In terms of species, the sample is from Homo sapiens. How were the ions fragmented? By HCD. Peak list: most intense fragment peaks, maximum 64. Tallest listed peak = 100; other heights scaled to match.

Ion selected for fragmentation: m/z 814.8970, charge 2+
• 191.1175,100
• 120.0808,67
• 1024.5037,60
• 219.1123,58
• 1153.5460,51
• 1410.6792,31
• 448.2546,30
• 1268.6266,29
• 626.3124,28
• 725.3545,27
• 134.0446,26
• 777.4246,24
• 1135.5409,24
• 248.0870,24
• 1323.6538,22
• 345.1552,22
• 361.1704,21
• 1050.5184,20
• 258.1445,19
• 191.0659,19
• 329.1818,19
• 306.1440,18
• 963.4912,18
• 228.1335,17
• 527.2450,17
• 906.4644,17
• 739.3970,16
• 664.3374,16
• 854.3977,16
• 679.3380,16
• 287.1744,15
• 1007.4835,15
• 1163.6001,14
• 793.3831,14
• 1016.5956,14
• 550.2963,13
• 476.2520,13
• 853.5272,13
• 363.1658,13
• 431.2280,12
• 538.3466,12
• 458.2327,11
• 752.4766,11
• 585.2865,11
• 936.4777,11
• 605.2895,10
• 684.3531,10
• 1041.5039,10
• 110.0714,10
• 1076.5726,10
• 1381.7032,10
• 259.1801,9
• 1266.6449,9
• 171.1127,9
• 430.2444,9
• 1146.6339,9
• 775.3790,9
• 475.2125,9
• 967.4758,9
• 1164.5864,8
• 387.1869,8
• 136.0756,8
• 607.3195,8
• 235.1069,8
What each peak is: 134.0446 y1 +N[Deamidated], 191.0659 y2 +G, 248.0870 y3 +G, 361.1704 y4 +L, 475.2125 y5 +N, 725.3545 y7 +HL, 854.3977 y8 +E, 967.4758 y9 +L, 1024.5037 y10 +G, 1153.5460 y11 +E, 1266.6449 y12 +L, 1323.6538 y13 +G, 1410.6792 y14 +S, 219.1123 b2 +AF, 306.1440 b3 +S, 363.1658 b4 +G, 476.2520 b5 +L, 605.2895 b6 +E, 1041.5039 b10, 1268.6266 b12 +LN, 1381.7032 b13 +L, 1007.4835 y10-NH3, 1135.5409 y11-H2O, 345.1552 b4-H2O, 458.2327 b5-H2O, 191.1175 a2, 448.2546 a5, 171.1127 int. GL, 228.1335 int. LN, 235.1069 int. FS, 258.1445 int. SGL, 387.1869 int. SGLE, 110.0714 H immonium, 120.0808 F immonium
Possible peptides:
1. AFSGLEGLEHLNLGGN[Deamidated] 99%
Chemical formula: C71H109N19O25; Precursor mass error: -2.9 ppm; Backbone bonds with an ion: 14 of 15; Species: Homo sapiens; Measured neutral mass: 1627.779 Da; Residues whose order the peaks leave open: A1-F2